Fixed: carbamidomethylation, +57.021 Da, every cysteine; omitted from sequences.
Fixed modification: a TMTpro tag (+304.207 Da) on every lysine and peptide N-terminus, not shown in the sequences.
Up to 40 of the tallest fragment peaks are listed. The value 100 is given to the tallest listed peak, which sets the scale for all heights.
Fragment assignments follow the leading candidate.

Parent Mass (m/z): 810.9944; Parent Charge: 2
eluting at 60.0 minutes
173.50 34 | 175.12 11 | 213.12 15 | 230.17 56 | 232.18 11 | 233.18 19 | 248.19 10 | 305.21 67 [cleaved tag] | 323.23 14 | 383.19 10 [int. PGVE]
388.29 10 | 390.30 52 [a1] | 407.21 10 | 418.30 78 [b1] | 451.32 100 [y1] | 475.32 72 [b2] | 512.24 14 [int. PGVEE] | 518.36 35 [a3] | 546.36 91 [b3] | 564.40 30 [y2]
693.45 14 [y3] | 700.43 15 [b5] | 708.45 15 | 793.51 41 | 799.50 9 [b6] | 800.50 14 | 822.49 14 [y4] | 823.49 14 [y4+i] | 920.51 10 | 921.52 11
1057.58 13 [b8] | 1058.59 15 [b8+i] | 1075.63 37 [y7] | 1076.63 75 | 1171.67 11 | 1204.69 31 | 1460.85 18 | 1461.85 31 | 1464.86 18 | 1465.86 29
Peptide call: IGAPGVEEIK (0.99)
Modified residues: only the fixed ones
Chemical formula: C61[13C]14H127N13[15N]4O21
Intensity explained: 58%
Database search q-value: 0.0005
From protein: non-specific serine/threonine protein kinase (Stk38, A0A8I6GKQ3)
Measured neutral mass: 1619.974 Da
Order not shown by the fragments: P4-G5

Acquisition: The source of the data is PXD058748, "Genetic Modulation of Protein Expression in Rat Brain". Sample source (organism): Rattus norvegicus. Peptides were produced with trypsin as the protease. Mass spectrometer Orbitrap Fusion, fragmentation HCD.